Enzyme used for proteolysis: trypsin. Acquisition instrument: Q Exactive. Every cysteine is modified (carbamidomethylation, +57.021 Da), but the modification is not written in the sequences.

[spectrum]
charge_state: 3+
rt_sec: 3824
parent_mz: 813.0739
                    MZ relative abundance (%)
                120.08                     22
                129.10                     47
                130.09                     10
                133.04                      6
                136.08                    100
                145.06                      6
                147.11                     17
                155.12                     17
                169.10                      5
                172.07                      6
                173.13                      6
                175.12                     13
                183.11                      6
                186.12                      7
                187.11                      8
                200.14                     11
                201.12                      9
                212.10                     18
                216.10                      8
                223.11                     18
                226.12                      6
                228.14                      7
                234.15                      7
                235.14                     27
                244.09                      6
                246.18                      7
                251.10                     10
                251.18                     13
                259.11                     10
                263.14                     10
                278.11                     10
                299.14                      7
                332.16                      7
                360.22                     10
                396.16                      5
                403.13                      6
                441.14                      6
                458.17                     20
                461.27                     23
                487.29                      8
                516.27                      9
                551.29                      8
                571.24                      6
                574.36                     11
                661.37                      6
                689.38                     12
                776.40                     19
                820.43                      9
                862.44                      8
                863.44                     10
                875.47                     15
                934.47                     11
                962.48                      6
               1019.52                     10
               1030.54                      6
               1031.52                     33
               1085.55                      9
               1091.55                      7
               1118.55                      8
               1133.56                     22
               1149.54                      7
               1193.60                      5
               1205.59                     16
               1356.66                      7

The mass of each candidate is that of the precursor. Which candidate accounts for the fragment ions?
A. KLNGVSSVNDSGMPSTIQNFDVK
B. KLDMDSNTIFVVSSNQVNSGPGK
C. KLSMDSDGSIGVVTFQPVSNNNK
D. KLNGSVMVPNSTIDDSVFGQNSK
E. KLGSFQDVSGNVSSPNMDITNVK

The answer is KLGSFQDVSGNVSSPNMDITNVK, option E.

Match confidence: 0.99
Identified fragments: y1 (147.11); y2 (246.18); y3 (360.22); y4 (461.27); y5 (574.36); y6 (689.38); y7 (820.43); y8 (934.47); y9 (1031.52); y9++ (516.27); y10 (1118.55); y11 (1205.59); b6 (661.37); b7 (776.40); b8 (875.47); b10 (1019.52); b11 (1133.56); y1-H2O (129.10); y1-NH3 (130.09); internal SGN (259.11); internal SPN (299.14); internal PNMD (458.17); imm. F (120.08)